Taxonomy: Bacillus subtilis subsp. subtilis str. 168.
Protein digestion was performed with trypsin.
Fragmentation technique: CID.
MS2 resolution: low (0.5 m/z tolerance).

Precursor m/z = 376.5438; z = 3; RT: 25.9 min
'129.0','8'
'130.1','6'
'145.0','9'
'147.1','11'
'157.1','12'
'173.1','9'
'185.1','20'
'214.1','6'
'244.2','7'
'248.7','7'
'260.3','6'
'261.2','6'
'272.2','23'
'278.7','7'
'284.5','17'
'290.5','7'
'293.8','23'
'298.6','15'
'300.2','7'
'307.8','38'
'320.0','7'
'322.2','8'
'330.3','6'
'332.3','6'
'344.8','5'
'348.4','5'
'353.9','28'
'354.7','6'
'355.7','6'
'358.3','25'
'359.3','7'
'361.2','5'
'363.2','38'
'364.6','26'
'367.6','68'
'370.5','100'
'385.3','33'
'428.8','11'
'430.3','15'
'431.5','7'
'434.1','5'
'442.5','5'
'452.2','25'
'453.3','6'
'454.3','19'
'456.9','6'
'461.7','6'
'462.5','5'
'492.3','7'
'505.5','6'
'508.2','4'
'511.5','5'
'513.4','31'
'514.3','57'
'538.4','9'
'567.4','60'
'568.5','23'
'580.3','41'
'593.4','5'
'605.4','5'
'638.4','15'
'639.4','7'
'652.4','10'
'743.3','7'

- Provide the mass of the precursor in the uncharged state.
  Take the m/z, subtract 1.00728, multiply what remains by 3, and you get 1126.610 Da.

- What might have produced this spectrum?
  RLNETELPR (fairly high, 90%)

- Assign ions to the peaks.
  157.1 (y1-H2O) | 272.2 (y2) | 307.8 (b5++) | 363.2 (b6-H2O++) | 370.5 (precursor-H2O+++) | 385.3 (y3) | 428.8 (b7++) | 513.4 (b4) | 514.3 (y4) | 743.3 (b6)

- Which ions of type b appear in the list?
  b4, b5, b6 and b7.